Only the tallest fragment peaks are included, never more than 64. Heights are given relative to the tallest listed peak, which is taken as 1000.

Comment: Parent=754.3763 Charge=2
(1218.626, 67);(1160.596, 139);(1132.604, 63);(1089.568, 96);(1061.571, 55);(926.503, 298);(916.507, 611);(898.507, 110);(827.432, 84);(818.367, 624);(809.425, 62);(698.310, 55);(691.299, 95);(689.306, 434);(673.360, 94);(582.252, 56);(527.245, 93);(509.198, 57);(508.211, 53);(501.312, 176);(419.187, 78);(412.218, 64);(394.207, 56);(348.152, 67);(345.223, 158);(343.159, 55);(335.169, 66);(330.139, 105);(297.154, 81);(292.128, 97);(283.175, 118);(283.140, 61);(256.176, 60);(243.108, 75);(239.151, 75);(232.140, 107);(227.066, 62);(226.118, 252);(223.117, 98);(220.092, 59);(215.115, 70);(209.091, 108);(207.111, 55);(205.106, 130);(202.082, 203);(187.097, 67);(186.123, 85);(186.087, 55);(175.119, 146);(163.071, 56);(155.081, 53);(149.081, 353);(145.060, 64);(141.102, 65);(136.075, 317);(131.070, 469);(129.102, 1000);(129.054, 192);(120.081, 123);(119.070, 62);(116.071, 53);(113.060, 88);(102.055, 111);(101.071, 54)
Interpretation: VRPASSAASVYAGAGGS
Certainty: 90%
Calculated mass: 1506.7427 Da
Explained intensity: 26%
Bonds covered: 7 of 16
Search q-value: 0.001
Source protein: Keratin, type I cytoskeletal 18 (Krt18, P05784)
Peptide ends: one end was not made by the enzyme
Residues whose order the peaks leave open: V1-R2, P3-S9, G13-A14, G16-S17
Fragment assignments: Imm-Y (136.075), y2-H2O (145.060), y2 (163.071), internal GAG (186.087), y3-H2O (202.082), y3 (220.092), b2-NH3 (239.151), internal GAGG (243.108), b2 (256.176), internal YAG (292.128), y5-H2O (330.139), internal PASS (343.159), y5 (348.152), y6 (419.187), y7 (582.252), b9-H2O (809.425), b9 (827.432), a10 (898.507), b10 (926.503), a11 (1061.571), b11 (1089.568), a12 (1132.604), b12 (1160.596)

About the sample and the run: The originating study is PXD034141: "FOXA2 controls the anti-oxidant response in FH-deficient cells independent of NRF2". This sample is of Mus musculus origin. Protease used: trypsin. Instrument: Q Exactive HF (fragmentation by HCD).